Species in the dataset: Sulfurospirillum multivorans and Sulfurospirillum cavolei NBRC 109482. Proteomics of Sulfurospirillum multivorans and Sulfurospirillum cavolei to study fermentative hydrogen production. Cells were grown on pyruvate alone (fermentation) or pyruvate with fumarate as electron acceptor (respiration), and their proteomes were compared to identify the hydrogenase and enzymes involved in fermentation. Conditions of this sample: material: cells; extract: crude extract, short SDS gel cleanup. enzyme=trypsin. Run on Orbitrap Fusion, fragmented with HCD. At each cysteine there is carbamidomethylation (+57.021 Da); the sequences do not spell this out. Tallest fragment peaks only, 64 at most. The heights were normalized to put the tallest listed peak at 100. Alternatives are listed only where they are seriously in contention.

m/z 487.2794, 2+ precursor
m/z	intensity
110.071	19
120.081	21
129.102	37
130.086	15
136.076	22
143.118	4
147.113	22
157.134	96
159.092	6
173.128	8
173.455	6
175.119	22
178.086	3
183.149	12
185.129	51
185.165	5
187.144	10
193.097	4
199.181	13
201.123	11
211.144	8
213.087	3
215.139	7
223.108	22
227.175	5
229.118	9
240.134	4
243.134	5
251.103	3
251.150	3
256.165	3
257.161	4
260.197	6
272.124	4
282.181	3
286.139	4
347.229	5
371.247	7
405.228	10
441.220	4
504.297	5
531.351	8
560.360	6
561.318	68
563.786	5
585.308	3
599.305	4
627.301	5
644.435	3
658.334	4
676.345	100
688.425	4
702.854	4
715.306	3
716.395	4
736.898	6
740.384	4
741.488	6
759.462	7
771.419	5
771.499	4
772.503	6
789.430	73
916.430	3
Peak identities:
676.35  y6
157.13  a2
789.43  y7
561.32  y5
185.13  b2
175.12  y1
199.18  int LI-28
201.12  int ID-28
405.23  y3
229.12  int ID
227.18  int LI
504.30  y4
771.42  y7-18
658.33  y6-18
257.16  y2-17
272.12  int DGV
286.14  int IDG
Proposed peptides: {"ALIDGVMVR": 0.99}
Chemical formula: C42H76N12O12S | Monoisotopic mass: 972.5426 Da | Mass error: +1.7 ppm | Backbone bonds with an ion: 6 of 8 | Order taken from the database: A1-L2, M7-V8